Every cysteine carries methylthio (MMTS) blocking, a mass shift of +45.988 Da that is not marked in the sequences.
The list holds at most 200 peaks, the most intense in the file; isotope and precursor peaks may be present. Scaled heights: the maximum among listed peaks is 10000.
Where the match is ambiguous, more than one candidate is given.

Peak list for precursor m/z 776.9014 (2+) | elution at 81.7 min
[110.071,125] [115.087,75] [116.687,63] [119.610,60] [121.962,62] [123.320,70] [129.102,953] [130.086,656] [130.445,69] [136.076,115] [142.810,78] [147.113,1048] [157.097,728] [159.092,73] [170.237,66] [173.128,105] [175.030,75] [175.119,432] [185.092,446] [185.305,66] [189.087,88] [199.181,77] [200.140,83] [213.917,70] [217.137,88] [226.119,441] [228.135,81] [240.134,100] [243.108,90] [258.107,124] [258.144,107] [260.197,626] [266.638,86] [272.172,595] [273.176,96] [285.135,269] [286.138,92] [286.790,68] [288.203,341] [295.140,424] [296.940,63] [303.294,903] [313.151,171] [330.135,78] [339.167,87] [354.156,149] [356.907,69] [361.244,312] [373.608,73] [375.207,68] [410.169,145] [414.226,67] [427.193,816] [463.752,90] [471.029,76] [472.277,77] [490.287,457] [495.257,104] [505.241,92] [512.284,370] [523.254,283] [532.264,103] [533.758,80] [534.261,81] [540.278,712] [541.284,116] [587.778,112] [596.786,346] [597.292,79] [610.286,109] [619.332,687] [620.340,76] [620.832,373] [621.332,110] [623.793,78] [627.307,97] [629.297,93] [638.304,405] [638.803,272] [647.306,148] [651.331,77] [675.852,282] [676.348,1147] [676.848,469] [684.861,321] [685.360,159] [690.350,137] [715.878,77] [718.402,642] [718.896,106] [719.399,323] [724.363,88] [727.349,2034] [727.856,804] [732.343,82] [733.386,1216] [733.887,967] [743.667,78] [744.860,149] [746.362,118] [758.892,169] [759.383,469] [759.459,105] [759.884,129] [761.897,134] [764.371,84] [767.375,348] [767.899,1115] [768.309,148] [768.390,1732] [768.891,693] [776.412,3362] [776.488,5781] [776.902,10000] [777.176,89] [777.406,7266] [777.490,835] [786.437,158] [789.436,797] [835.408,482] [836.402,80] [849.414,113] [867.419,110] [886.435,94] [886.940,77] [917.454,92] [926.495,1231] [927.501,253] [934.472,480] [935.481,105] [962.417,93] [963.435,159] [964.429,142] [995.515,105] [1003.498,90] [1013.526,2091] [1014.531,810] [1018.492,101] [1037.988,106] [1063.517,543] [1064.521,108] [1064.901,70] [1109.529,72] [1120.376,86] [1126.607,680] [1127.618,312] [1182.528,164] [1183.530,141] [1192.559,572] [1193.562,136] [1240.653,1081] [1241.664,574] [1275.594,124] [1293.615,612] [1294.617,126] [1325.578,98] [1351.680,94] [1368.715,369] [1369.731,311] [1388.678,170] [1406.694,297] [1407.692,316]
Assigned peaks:
* 110.07 = imm H
* 129.10 = y1-H2O
* 130.09 = y1-NH3
* 147.11 = y1
* 157.10 = a2
* 185.09 = b2
* 200.14 = NL-CO internal
* 226.12 = PQ internal
* 228.14 = NL internal
* 243.11 = QN internal
* 260.20 = y2
* 295.14 = b3-H2O
* 313.15 = b3
* 361.24 = y3
* 410.17 = b4-NH3
* 427.19 = b4
* 463.75 = y8²⁺
* 472.28 = y4-H2O
* 490.29 = y4
* 512.28 = a5
* 523.25 = b5-NH3
* 532.26 = b10²⁺
* 540.28 = b5
* 541.28 = b5 13C
* 587.78 = b11-H2O²⁺
* 596.79 = b11²⁺
* 597.29 = b11²⁺ 13C
* 610.29 = b6-NH3
* 619.33 = y5
* 620.34 = y5 13C
* 620.83 = y11²⁺
* 621.33 = y11²⁺ 13C
* 627.31 = b6
* 638.30 = b12-H2O²⁺
* 638.80 = b12-H2O²⁺ 13C
* 647.31 = b12²⁺
* 675.85 = y12-H2O²⁺
* 676.35 = y12-NH3²⁺
* 676.85 = y12-NH3²⁺ 13C
* 684.86 = y12²⁺
* 685.36 = y12²⁺ 13C
* 718.40 = y6
* 719.40 = y6 13C
* 733.39 = y13²⁺
* 733.89 = y13²⁺ 13C
* 746.36 = b7-H2O
* 764.37 = b7
* 767.90 = parent-H2O²⁺
* 768.39 = parent-NH3²⁺
* 768.89 = parent-NH3²⁺ 13C
* 776.90 = parent²⁺
* 777.41 = parent²⁺ 13C
* 789.44 = y7
* 835.41 = b8
* 917.45 = b9-NH3
* 926.50 = y8
* 927.50 = y8 13C
* 934.47 = b9
* 935.48 = b9 13C
* 995.52 = y9-H2O
* 1013.53 = y9
* 1014.53 = y9 13C
* 1063.52 = b10
* 1064.52 = b10 13C
* 1126.61 = y10
* 1127.62 = y10 13C
* 1192.56 = b11
* 1193.56 = b11 13C
* 1240.65 = y11
* 1241.66 = y11 13C
* 1275.59 = b12-H2O
* 1293.62 = b12
* 1294.62 = b12 13C
* 1351.68 = y12-NH3
* 1368.72 = y12
* 1388.68 = b13-H2O
* 1406.69 = b13
* 1407.69 = b13 13C
Candidates:
#1 SPQNLSHAVEETLK [secure, 99%]
Mods: none
Calculated monoisotopic mass: 1551.7893 Da
Error: -0.7 ppm
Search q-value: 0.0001
Organism: Mus musculus

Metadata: Source species: Mus musculus. Sample conditions: strain: TSGFP trophoblast stem cell line; material: trophoblast stem cells; genotype: Tbl1x-3xFlag overexpression; treatment: PD0325901; dose: 3 µM; extract: anti-FLAG co-immunoprecipitation of nuclear extract, on-bead digest; method: Q Exactive HF. Digest: trypsin. Fragmentation | HCD.